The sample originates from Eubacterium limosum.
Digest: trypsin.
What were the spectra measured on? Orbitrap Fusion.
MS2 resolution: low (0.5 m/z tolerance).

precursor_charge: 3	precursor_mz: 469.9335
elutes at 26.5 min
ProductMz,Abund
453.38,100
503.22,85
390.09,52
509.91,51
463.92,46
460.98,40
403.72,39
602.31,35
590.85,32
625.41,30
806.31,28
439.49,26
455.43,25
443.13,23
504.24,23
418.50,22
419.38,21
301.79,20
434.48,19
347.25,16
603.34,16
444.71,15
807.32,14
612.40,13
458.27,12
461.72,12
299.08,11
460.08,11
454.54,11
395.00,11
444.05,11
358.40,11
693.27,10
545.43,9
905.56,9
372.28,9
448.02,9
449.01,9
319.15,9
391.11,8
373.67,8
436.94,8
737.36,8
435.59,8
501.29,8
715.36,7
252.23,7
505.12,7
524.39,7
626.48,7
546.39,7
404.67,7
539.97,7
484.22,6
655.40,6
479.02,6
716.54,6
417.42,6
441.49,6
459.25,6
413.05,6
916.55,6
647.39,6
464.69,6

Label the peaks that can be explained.
y3	319.15
y4	390.09
y5	503.22
y5²⁺	252.23
y6	602.31
y6²⁺	301.79
y7	715.36
y7²⁺	358.40
y11²⁺	625.41
b6	693.27
b6²⁺	347.25
b7	806.31
b7²⁺	403.72
b8	905.56
b8²⁺	453.38
b9²⁺	509.91
b10²⁺	545.43
precursor-H2O³⁺	463.92
y4 M+1	391.11
y6 M+1	603.34
b7 M+1	807.32

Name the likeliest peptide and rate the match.
1. ASNKYELVLATAK (0.99)